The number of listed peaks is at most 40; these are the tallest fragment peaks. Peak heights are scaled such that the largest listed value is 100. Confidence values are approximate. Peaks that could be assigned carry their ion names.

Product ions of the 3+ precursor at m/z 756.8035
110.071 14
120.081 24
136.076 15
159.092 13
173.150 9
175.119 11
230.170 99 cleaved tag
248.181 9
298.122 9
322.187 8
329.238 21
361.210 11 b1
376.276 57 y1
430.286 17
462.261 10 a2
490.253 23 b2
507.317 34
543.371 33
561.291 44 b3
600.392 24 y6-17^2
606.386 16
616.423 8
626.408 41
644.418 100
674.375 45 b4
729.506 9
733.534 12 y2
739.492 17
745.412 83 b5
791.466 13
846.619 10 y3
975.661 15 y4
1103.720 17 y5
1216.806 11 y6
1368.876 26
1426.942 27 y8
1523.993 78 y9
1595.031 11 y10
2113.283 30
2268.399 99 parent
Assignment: [TMT6plex]-MEAIAPPLLQELK[TMT6plex]K[TMT6plex] - 99%
Chemical formula: C96[13C]12H185N20[15N]3O26S
Monoisotopic mass: 2267.3895 Da
Explained intensity: 59%
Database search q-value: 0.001
Source protein: Fatty acid synthase (FASN, P49327)
Location: 687-700
Species: Homo sapiens
Specificity: one end was not made by the enzyme

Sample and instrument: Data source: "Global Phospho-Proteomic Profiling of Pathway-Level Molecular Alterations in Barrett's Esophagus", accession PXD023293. Sample from Homo sapiens. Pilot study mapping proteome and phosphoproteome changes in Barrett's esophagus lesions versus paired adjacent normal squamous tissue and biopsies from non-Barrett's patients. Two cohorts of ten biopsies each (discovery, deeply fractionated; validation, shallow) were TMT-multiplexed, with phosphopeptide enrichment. Conditions of this sample: material: esophageal biopsy; multiplexed: Barrett's esophagus, paired adjacent normal and non-Barrett's control biopsies. Digestion: trypsin. Data were collected on Q Exactive HF-X. Where isotope peaks gave a fragment's charge, it was converted to its singly charged m/z.